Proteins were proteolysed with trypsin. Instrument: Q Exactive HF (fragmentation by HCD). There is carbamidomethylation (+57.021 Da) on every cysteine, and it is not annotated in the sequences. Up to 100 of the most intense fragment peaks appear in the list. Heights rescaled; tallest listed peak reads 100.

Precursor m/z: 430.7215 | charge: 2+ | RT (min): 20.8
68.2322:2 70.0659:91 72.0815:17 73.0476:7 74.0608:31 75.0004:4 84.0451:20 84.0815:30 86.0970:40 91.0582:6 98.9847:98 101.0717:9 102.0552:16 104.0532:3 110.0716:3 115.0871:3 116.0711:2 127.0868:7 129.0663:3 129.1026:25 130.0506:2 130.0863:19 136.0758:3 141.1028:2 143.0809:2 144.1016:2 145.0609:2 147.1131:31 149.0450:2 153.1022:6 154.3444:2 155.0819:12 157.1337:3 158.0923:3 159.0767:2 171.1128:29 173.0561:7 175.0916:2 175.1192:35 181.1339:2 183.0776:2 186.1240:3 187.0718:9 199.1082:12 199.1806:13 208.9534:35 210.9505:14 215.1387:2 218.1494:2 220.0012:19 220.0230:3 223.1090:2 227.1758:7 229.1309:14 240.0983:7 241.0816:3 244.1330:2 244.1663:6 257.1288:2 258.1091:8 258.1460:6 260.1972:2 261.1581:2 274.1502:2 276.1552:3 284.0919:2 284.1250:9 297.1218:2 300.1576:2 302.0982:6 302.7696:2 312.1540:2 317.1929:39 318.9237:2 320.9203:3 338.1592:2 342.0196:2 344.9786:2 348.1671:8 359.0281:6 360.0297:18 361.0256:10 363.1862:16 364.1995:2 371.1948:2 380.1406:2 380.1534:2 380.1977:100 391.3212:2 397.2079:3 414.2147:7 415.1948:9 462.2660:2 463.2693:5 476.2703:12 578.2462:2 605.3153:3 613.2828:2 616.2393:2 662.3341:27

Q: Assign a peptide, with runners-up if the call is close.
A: TPGELSEK - 99%

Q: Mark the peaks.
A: 147.1131: y1 | 276.1552: y2 | 363.1862: y3 | 476.2703: y4 | 605.3153: y5 | 662.3341: y6 | 380.1977: y7++ | 199.1082: b2 | 129.1026: y1-H2O | 130.0863: y1-NH3 | 258.1460: y2-H2O | 371.1948: y7-H2O++ | 74.0608: a1 | 171.1128: a2 | 284.1250: internal-PGE | 300.1576: internal-GEL | 397.2079: internal-PGEL | 613.2828: internal-PGELSE | 70.0659: immonium P | 84.0451: immonium E-H2O | 84.0815: immonium K-NH3 | 86.0970: immonium L/I | 102.0552: immonium E

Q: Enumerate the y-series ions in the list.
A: y1, y2, y3, y4, y5, y6 and y7.

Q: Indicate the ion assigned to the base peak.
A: m/z 380.1977 is due to y7++, that is, the last 7 residues (PGELSEK), charge 2+.

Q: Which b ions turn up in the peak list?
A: b2.